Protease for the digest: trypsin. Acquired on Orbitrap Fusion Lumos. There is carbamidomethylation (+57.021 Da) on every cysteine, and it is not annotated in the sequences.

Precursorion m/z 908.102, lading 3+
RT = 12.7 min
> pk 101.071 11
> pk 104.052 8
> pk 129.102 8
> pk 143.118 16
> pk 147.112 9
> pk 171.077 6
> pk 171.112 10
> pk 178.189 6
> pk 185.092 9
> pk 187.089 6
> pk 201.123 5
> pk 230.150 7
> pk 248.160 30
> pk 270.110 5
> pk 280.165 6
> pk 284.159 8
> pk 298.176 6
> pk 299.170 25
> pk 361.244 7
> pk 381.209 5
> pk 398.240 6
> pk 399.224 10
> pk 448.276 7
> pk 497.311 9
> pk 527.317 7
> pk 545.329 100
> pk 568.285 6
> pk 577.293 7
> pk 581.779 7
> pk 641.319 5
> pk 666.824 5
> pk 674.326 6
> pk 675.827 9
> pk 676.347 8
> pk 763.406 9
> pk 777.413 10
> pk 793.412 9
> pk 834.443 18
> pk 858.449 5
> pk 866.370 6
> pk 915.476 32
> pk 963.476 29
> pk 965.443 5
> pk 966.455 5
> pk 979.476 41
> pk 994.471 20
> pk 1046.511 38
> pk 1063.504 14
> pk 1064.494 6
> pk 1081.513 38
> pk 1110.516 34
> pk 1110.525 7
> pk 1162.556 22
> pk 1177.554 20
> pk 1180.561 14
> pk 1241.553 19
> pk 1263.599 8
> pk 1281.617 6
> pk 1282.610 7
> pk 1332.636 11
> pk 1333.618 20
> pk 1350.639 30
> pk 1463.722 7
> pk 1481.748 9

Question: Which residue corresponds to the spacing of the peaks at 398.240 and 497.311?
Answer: Delta = 99.071; match: valine (V) (residue mass 99.068).

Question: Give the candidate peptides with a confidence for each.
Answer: {"GLQVVEHACSVTSLMMGETM(+15.99)PSITK": "90%", "GLQVVEHACSVTSLMM(+15.99)GETMPSITK": "10%"}

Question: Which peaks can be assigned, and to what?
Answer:
m/z 101.071: imm Q
m/z 104.052: imm M
m/z 129.102: y1-H2O
m/z 143.118: a2
m/z 147.112: y1
m/z 171.112: b2
m/z 185.092: int(PS)
m/z 201.123: int(VT)
m/z 230.150: y2-H2O
m/z 248.160: y2
m/z 280.165: int(PSI-H2O)
m/z 298.176: int(PSI)
m/z 299.170: b3
m/z 361.244: y3
m/z 381.209: b4-NH3
m/z 398.240: b4
m/z 399.224: int(PSIT)
m/z 448.276: y4
m/z 497.311: b5
m/z 527.317: y5-H2O
m/z 545.329: y5
m/z 581.779: b11-H2O++
m/z 641.319: b12++
m/z 675.827: b13-H2O++
m/z 763.406: b7
m/z 793.412: y7
m/z 834.443: b8
m/z 858.449: y8-CH4SO
m/z 915.476: y9-CH4SO
m/z 965.443: b18++
m/z 979.476: y9
m/z 994.471: b9
m/z 1046.511: y10-CH4SO
m/z 1063.504: b10-H2O
m/z 1064.494: b10-NH3
m/z 1081.513: b10
m/z 1110.516: y10
m/z 1162.556: b11-H2O
m/z 1177.554: y11-CH4SO
m/z 1180.561: b11
m/z 1241.553: y11
m/z 1263.599: b12-H2O
m/z 1281.617: b12
m/z 1282.610: b12 iso1
m/z 1350.639: b13-H2O
m/z 1463.722: b14-H2O
m/z 1481.748: b14

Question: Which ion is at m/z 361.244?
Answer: Assignment for m/z 361.244: y3, i.e. the last 3 residues (ITK), charge 1+.